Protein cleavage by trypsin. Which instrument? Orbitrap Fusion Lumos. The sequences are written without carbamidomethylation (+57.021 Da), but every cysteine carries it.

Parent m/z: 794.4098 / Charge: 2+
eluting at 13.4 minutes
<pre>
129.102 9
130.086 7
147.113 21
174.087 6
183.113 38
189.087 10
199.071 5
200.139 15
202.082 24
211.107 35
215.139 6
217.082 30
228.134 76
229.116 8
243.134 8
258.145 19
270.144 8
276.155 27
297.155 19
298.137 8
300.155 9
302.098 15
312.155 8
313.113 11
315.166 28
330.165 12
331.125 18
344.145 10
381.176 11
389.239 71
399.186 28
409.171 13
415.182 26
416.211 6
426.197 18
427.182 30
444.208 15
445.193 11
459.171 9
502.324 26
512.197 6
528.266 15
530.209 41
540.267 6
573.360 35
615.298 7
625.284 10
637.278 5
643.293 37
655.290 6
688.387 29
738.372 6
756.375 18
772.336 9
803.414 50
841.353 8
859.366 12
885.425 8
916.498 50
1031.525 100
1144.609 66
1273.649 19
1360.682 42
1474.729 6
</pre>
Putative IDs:
1. LNSELDLDDAILEK | 0.99
Calculated mass: 1586.8039 Da | Precursor mass error: +0.7 ppm | Share of listed intensity explained: 79% | Bond coverage: 13 of 13 | Observed mass: 1586.805 Da
Peak assignments:
129.10: y1-H2O
130.09: y1-NH3
147.11: y1
174.09: internal NS-CO
189.09: internal SE-CO
199.07: internal SE-H2O
200.14: a2
202.08: internal NS
211.11: b2-NH3
215.14: internal EL-CO
217.08: internal SE
228.13: b2
229.12: internal LD
243.13: internal EL
258.15: y2-H2O
276.16: y2
297.16: b3-H2O
298.14: b3-NH3
300.16: internal DAI
302.10: internal DDA
312.16: internal SEL-H2O
313.11: internal NSE-H2O
315.17: b3
330.17: internal SEL
331.13: internal NSE
344.15: internal DLD
389.24: y3
415.18: internal LDDA
416.21: a4
426.20: b4-H2O
427.18: b4-NH3
444.21: b4
445.19: internal SELD
459.17: internal DLDD
502.32: y4
540.27: b5-NH3
573.36: y5
655.29: b6-NH3
688.39: y6
803.41: y7
916.50: y8
1031.53: y9
1144.61: y10
1273.65: y11
1360.68: y12
1474.73: y13